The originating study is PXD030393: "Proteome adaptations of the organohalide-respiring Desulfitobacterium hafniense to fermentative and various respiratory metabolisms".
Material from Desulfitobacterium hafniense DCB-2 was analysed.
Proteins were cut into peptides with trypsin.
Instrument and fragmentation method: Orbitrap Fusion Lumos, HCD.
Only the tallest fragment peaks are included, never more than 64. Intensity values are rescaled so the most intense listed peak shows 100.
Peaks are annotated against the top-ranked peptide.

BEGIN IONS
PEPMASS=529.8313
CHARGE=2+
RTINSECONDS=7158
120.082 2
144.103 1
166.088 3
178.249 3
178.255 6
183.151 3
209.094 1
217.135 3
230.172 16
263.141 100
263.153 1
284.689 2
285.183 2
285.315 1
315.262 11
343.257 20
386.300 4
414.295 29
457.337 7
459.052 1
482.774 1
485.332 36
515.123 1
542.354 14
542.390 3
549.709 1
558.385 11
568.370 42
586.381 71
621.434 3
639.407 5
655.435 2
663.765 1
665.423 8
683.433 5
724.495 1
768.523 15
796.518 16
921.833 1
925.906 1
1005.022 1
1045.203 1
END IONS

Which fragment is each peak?
Imm-F: 120.08
y1: 166.09
cleaved tag: 230.17
y2: 263.14
a1: 315.26
b1: 343.26
a2: 386.30
b2: 414.30
a3: 457.34
b3: 485.33
a4: 558.39
b4-H2O: 568.37
b4: 586.38
a5: 655.44
b5-H2O: 665.42
b5: 683.43
a6: 768.52
b6: 796.52

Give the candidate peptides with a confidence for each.
[+229.1629]-LAATPLPF - 99%

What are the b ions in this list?
b1, b2, b3, b4, b5 and b6.